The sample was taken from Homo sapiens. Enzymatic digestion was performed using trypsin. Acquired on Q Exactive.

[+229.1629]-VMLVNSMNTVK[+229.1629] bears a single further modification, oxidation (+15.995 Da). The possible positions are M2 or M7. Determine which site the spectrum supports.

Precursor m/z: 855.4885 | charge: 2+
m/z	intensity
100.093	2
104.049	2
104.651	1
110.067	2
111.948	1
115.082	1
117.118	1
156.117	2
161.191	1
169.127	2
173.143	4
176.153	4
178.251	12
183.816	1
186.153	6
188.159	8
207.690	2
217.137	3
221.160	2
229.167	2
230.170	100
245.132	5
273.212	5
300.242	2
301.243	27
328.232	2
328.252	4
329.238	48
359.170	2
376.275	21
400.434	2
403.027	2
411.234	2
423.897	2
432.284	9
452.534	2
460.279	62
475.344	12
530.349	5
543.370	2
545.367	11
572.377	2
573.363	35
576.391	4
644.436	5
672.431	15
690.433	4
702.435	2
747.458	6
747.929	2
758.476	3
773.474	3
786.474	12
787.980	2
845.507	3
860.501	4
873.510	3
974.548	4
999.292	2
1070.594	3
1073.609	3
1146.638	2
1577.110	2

M7 accounts for b(2) at 460.279, b(3) at 573.363 and b(5) at 786.474, which M2 cannot do. The modification is assigned to M7: [+229.1629]-VMLVNSM[+15.9949]NTVK[+229.1629].

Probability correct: 99%
Fragment matches:
- 376.275: y(1)
- 475.344: y(2)
- 576.391: y(3)
- 690.433: y(4)
- 329.238: b(1)
- 460.279: b(2)
- 573.363: b(3)
- 672.431: b(4)
- 786.474: b(5)
- 873.510: b(6)
- 773.474: y(5)-CH4SO
- 860.501: y(6)-CH4SO
- 974.548: y(7)-CH4SO
- 1073.609: y(8)-CH4SO
- 301.243: a(1)
- 432.284: a(2)
- 545.367: a(3)
- 644.436: a(4)
- 758.476: a(5)
- 845.507: a(6)
- 217.137: ML-CO internal
- 245.132: ML internal
- 230.170: tag ion